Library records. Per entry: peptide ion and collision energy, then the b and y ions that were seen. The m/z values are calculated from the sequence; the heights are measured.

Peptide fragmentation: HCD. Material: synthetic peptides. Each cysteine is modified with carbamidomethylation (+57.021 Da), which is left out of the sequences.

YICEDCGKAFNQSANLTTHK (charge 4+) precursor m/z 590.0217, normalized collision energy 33
(147.1128; 32) [y1]
(277.1547; 75) [b2]
(284.1717; 61) [y2]
(357.2007; 9) [y6^2]
(385.2194; 40) [y3]
(436.2352; 16) [y8^2]
(437.1853; 16) [b3]
(486.2671; 81) [y4]
(500.2645; 8) [y9^2]
(549.2231; 12) [b9^2]
(557.2860; 8) [y10^2]
(599.3511; 40) [y5]
(622.7574; 10) [b10^2]
(679.7788; 15) [b11^2]
(681.2549; 9) [b5]
(694.3107; 43) [y18^3]
(713.3940; 100) [y6]
(743.8081; 9) [b12^2]
(758.8970; 12) [y14^2]
(784.4312; 74) [y7]
(838.9123; 17) [y15^2]
(871.4632; 76) [y8]
(896.4258; 33) [y16^2]
(960.9471; 17) [y17^2]
(999.5218; 9) [y9]
(1097.4391; 7) [b9]
(1113.5647; 8) [y10]

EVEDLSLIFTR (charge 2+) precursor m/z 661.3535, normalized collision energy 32
(175.1190; 12) [y1]
(229.1183; 18) [b2]
(276.1666; 9) [y2]
(358.1609; 6) [b3]
(423.2350; 40) [y3]
(473.1878; 7) [b4]
(536.3191; 38) [y4]
(586.2719; 2) [b5]
(649.4032; 35) [y5]
(736.4352; 100) [y6]
(786.3880; 1) [b7]
(849.5193; 35) [y7]
(964.5462; 40) [y8]
(1093.5887; 54) [y9]
(1192.6572; 1) [y10]

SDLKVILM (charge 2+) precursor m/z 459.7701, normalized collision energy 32
(150.0583; 100) [y1]
(203.0663; 17) [b2]
(263.1424; 28) [y2]
(316.1503; 9) [b3]
(444.2453; 15) [b4]
(543.3137; 59) [b5]
(603.3898; 7) [y5]
(656.3978; 87) [b6]
(716.4739; 7) [y6]
(769.4818; 17) [b7]
(831.5009; 2) [y7]

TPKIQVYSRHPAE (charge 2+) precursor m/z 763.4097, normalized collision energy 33
(148.0604; 16) [y1]
(199.1077; 18) [b2]
(316.1503; 42) [y3]
(327.2027; 40) [b3]
(440.2867; 34) [b4]
(453.2092; 7) [y4]
(537.3087; 5) [b9^2]
(568.3453; 9) [b5]
(605.8382; 14) [b10^2]
(609.3104; 8) [y5]
(654.3646; 10) [b11^2]
(664.3595; 42) [y11^2]
(667.4138; 11) [b6]
(689.8831; 16) [b12^2]
(696.3423; 18) [y6]
(712.8859; 35) [y12^2]
(859.4057; 48) [y7]
(958.4741; 44) [y8]
(1073.6102; 10) [b9]
(1086.5327; 100) [y9]
(1199.6167; 53) [y10]
(1210.6691; 19) [b10]
(1327.7117; 15) [y11]

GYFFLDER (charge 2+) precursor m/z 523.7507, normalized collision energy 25
(175.1190; 3) [y1]
(221.0921; 38) [b2]
(304.1616; 27) [y2]
(340.1741; 2) [y5^2]
(368.1605; 29) [b3]
(413.7083; 35) [y6^2]
(419.1885; 24) [y3]
(495.2400; 1) [y7^2]
(532.2725; 67) [y4]
(628.3130; 1) [b5]
(679.3409; 100) [y5]
(743.3399; 1) [b6]
(826.4094; 90) [y6]

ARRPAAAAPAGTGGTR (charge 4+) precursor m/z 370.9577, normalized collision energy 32
(175.1190; 7) [y1]
(192.6269; 1) [b3^2]
(232.1418; 1) [b7^3]
(246.1323; 1) [y5^2]
(276.1666; 3) [y2]
(276.6719; 1) [b5^2]
(312.1904; 3) [b6^2]
(333.1881; 8) [y3]
(347.7090; 21) [b7^2]
(383.2275; 100) [b8^2]
(390.2096; 26) [y4]
(431.7539; 11) [b9^2]
(467.2725; 11) [b10^2]
(491.2572; 3) [y5]
(495.7832; 12) [b11^2]
(548.2787; 7) [y6]
(549.2885; 2) [y13^2]
(619.3158; 2) [y7]
(623.3736; 1) [b6]
(694.4107; 2) [b7]
(765.4478; 2) [b8]

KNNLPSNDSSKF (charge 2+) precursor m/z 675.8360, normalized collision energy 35
(166.0863; 9) [y1]
(243.1452; 15) [b2]
(294.1812; 39) [y2]
(357.1881; 12) [b3]
(381.2133; 10) [y3]
(441.2036; 3) [y8^2]
(442.2170; 2) [b8^2]
(468.2453; 20) [y4]
(470.2722; 37) [b4]
(567.3250; 2) [b5]
(583.2722; 8) [y5]
(593.2966; 2) [b11^2]
(654.3569; 4) [b6]
(697.3151; 7) [y6]
(768.3999; 3) [b7]
(784.3472; 10) [y7]
(881.4000; 100) [y8]
(883.4268; 11) [b8]
(970.4589; 6) [b9]
(994.4840; 11) [y9]
(1057.4908; 9) [b10]
(1108.5270; 7) [y10]
(1185.5858; 1) [b11]
(1222.5698; 11) [y11]

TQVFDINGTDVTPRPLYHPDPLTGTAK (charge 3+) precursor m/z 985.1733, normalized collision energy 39
(147.1128; 8) [y1]
(218.1499; 6) [y2]
(230.1135; 100) [b2]
(319.1976; 4) [y3]
(329.1819; 17) [b3]
(376.2191; 10) [y4]
(477.2667; 18) [y5]
(590.3508; 2) [y6]
(591.2773; 2) [b5]
(687.4036; 37) [y7]
(802.4305; 2) [y8]
(831.9517; 2) [y15^2]
(899.4833; 8) [y9]
(932.0098; 2) [y17^2]
(1068.5579; 2) [y20^2]

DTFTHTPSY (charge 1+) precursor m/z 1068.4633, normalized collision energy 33
(217.0819; 5) [b2]
(269.1132; 5) [y2]
(364.1503; 6) [b3]
(366.1660; 16) [y3]
(465.1980; 17) [b4]
(467.2137; 13) [y4]
(602.2569; 59) [b5]
(604.2725; 9) [y5]
(703.3046; 100) [b6]
(705.3203; 4) [y6]
(800.3574; 2) [b7]
(852.3887; 1) [y7]
(887.3893; 4) [b8]